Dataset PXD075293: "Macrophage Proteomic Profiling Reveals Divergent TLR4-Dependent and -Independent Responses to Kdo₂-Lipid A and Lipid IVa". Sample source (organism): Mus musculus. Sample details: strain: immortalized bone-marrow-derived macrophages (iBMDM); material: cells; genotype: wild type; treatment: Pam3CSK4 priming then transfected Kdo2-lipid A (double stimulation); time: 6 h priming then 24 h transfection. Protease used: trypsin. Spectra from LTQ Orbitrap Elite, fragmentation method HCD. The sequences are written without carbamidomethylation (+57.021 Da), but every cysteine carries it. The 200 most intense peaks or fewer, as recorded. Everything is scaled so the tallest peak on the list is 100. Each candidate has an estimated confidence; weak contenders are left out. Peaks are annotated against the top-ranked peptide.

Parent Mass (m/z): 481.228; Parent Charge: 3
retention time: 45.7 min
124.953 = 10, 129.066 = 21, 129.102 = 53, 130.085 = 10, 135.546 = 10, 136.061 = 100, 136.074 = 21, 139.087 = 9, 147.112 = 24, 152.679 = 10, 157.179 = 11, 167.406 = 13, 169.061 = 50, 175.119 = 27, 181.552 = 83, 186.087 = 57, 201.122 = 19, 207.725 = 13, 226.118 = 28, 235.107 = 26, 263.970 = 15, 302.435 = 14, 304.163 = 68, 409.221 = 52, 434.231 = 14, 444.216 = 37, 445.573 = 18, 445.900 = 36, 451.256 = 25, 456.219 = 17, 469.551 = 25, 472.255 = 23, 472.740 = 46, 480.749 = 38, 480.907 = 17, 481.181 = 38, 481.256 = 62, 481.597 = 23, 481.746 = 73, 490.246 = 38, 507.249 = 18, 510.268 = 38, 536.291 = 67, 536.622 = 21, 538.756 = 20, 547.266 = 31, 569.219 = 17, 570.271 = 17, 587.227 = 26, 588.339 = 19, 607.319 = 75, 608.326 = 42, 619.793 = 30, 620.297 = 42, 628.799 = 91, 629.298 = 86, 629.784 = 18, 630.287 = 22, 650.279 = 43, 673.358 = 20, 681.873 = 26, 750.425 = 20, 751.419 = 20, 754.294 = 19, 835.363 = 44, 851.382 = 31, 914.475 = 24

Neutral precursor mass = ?
Computed: 1440.662 Da. Method: (m/z − 1.00728) × 3.

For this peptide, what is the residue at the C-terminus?
The residue is arginine (R).

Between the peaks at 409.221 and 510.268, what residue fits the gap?
A difference of 101.047 is observed; it matches threonine (T), residue mass 101.048.

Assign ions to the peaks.
175.119 -> y1 +R | 409.221 -> y3 +SF | 510.268 -> y4 +T | 607.319 -> y5 +P | 304.163 -> y5++ | 851.382 -> y7 +ED | 490.246 -> y8++ +K | 547.266 -> y9++ +N | 628.799 -> y10++ +Y | 186.087 -> b2 +GQ | 835.363 -> b7 | 538.756 -> y9-NH3++ | 619.793 -> y10-H2O++ | 620.297 -> y10-NH3++ | 169.061 -> b2-NH3 | 136.074 -> Y immonium | 608.326 -> y5 isotope | 629.298 -> y10++ isotope

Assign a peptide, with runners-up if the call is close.
GQYNKEDPTSFR
Reliability: 0.99

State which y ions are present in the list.
y1, y3, y4, y5, y7, y8, y9 and y10.

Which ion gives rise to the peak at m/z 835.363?
m/z: 835.363 | Ion: b7 | Description: the first 7 residues (GQYNKED), charge 1+

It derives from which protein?
Protein transport protein Sec23B (Sec23b, Q9D662), residues 560 to 571.